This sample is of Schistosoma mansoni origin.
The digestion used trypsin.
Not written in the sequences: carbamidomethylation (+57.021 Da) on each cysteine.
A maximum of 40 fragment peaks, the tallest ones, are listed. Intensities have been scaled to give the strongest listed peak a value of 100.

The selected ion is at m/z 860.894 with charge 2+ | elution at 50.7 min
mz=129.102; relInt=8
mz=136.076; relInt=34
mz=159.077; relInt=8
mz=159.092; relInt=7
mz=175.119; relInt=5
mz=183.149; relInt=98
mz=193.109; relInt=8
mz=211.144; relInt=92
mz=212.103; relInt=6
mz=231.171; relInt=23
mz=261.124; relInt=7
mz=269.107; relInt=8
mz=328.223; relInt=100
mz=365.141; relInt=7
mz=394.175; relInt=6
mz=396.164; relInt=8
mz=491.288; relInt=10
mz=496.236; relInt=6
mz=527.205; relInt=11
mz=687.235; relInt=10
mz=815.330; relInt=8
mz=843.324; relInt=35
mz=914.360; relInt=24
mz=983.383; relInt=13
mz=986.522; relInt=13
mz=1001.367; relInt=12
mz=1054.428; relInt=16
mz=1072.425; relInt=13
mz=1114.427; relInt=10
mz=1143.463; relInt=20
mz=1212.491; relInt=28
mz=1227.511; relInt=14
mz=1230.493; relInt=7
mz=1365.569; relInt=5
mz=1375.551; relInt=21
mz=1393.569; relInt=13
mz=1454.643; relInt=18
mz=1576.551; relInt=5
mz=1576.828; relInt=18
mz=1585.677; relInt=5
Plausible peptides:
1. GSHNMCGVASAASYPLV | very strong, 99%
Formula: C72H113N21O24S2
Share of listed intensity explained: 80%
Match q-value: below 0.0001
Protein: Cathepsin L3 (CL3, B4XC67)
Position in protein: 354-370
Species: Schistosoma mansoni
Peak identities: y2 (231.17), y3 (328.22), y4 (491.29), b4 (396.16), b5 (527.21), b6 (687.24), b8 (843.32), b9 (914.36), b11 (1072.43), b12 (1143.46), b13 (1230.49), b14 (1393.57), b10-H2O (983.38), b11-H2O (1054.43), b13-H2O (1212.49), b14-H2O (1375.55), b16-H2O (1585.68), a8 (815.33), a14 (1365.57), internal AS (159.08), internal PL-CO (183.15), internal PL (211.14), internal YP (261.12), imm. Y (136.08)